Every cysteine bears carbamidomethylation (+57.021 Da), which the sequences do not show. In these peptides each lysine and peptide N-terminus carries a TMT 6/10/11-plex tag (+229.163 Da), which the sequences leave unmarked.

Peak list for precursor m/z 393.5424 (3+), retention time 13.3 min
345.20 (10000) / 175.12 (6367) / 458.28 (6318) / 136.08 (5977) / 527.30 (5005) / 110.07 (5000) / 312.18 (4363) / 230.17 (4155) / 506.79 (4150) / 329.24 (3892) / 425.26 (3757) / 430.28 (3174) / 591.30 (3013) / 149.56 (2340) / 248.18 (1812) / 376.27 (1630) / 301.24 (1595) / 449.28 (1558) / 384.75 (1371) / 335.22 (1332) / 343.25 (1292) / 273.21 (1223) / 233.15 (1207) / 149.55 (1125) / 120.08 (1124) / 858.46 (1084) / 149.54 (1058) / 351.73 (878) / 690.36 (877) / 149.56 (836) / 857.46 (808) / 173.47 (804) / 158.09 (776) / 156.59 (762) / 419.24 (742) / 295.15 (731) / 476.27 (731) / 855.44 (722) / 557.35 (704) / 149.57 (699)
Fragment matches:
* 175.12 = y1
* 136.08 = imm(Y)
* 527.30 = b3-CH4SO
* 110.07 = imm(H)
* 312.18 = y2
* 230.17 = whole tag
* 329.24 = b1
* 425.26 = y3
* 591.30 = b3
* 301.24 = a1
* 690.36 = b4-CH4SO
* 158.09 = y1-NH3
* 156.59 = y2++
* 295.15 = y2-NH3
* 476.27 = b2
Peptide matches:
1. VM(ox)DYIHR | almost certain, 99%
Modified residues: oxidation on M2; Molecular formula: C49[13C]4H84N13[15N]O14S; Calculated monoisotopic mass: 1177.6117 Da; Error: -5.3 ppm; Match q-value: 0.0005; Protein match: Clathrin heavy chain (CTHT_0072960, G0SHQ1); Position in protein: 1048-1054; Organism: Chaetomium thermophilum; Measured neutral mass: 1177.605 Da

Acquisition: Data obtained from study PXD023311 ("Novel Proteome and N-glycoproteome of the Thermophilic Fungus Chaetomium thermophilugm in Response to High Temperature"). Sample species: Thermochaetoides thermophila. The sample: strain: CGMCC 3.17990; material: mycelium; medium: CCM medium; time: 3 days growth; temperature: 30, 50 and 55 °C mixed in one TMT set; fraction: 11. Protease: trypsin. Run on Q Exactive Plus, fragmented with HCD.